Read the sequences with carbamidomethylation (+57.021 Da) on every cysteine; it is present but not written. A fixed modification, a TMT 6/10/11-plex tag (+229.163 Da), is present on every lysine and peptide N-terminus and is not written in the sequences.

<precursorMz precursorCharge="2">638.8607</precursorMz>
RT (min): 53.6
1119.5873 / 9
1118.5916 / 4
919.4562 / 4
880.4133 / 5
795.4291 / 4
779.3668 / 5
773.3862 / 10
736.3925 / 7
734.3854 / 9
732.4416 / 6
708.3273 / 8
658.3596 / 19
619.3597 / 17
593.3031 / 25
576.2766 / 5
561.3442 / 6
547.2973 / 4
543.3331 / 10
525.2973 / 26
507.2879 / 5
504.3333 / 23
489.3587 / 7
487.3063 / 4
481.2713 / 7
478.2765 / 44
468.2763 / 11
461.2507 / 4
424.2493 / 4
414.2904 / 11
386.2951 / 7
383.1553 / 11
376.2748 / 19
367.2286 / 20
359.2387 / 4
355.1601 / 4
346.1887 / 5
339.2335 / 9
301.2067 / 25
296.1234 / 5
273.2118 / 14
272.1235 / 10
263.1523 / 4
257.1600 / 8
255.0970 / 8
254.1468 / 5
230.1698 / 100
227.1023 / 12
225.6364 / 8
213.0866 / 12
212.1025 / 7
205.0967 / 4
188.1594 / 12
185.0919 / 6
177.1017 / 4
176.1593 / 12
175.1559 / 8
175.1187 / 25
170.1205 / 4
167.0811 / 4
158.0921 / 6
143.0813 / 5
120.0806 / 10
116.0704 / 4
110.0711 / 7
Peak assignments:
mz,ion
376.2748,y1
504.3333,y2
619.3597,y3
734.3854,y4
301.2067,b1
414.2904,b2
543.3331,b3
658.3596,b4
773.3862,b5
487.3063,y2-NH3
273.2118,a1
386.2951,a2
230.1698,cleaved tag
Assignment: ALEN(deam)DQK (confidence 0.99)
Formula: C49[13C]8H95N11[15N]2O19
Calculated monoisotopic mass: 1275.7076 Da
Error: -0.6 ppm
Matched intensity: 38%
Cleavages seen: 6 of 6
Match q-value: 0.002
Protein match: Exosome complex component RRP45 (EXOSC9, Q06265)
Organism: Homo sapiens
Residues the ladder does not order: none

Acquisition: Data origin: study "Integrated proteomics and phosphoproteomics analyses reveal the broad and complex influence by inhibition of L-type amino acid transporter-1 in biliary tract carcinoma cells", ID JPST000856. Source species: Homo sapiens. Conditions of this sample: strain: KKU-213; material: biliary tract cancer cells; extract: whole proteome. The peptides come from proteins digested with trypsin. Recorded on Q Exactive.